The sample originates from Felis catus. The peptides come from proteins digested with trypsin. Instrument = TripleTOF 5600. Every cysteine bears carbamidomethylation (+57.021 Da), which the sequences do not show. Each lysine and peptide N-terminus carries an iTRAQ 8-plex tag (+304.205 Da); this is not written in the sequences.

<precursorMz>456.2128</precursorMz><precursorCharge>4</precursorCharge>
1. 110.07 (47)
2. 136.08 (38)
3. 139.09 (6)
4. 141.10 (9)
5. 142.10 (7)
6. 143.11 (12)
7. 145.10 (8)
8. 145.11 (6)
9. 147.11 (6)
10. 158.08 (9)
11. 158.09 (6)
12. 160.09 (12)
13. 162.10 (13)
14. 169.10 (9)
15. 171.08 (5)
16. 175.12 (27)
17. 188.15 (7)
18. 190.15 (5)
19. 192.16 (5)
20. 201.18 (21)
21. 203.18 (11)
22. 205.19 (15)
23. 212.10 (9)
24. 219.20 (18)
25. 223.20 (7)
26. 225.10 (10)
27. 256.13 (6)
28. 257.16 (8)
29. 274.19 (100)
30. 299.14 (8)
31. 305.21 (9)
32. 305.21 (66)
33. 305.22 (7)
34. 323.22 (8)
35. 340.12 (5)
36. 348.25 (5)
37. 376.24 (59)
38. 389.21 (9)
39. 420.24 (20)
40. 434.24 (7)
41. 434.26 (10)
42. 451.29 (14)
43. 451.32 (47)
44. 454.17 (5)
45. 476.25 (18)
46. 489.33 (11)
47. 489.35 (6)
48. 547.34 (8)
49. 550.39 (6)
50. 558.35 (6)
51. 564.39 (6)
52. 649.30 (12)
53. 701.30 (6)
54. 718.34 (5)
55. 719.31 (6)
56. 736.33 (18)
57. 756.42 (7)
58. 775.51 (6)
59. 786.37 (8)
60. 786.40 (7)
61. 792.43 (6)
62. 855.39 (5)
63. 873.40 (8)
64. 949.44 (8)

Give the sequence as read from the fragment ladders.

Converting the precursor at m/z 456.2128 (4+) to neutral mass gives 1820.822 Da.

We read the y series from the C-terminus, starting from water plus a proton (19.018):
y1 175.12: +156.10 = R
y2 274.19: +99.07 = V
y3 389.21: +115.02 = D
y4 476.25: +87.04 = S
y6 786.37: +310.12 = a gap consistent with F + Y
y7 949.44: +163.07 = Y
MH+ exceeds the last y ion by 872.39, corresponding to unidentified residues

We read the b series from the N-terminus, starting from a proton (1.007):
b1 420.24: +419.23 = D with the terminal +304.21
b3 649.30: +229.06 = a gap consistent with D + N
b4 736.33: +87.03 = S
b5 873.40: +137.07 = H

That gives D{229.06}SHY{310.12}SDVR; these steps do not settle the rest.

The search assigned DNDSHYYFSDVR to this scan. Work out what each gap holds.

Gap 229.06 -> ND (229.070)
Gap 310.12 -> YF (310.132)
Its calculated mass is 1820.827 Da, and the precursor gives 1820.822.

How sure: 99%
Peak labels:
* 110.07 = imm(H)
* 136.08 = imm(Y)
* 158.09 = y1-NH3
* 175.12 = y1
* 257.16 = y2-NH3
* 274.19 = y2
* 305.21 = cleaved tag
* 340.12 = internal DSH
* 389.21 = y3
* 420.24 = b1
* 476.25 = y4
* 649.30 = b3
* 718.34 = b4-H2O
* 719.31 = b4-NH3
* 736.33 = b4
* 786.37 = y6
* 855.39 = b5-H2O
* 873.40 = b5
* 949.44 = y7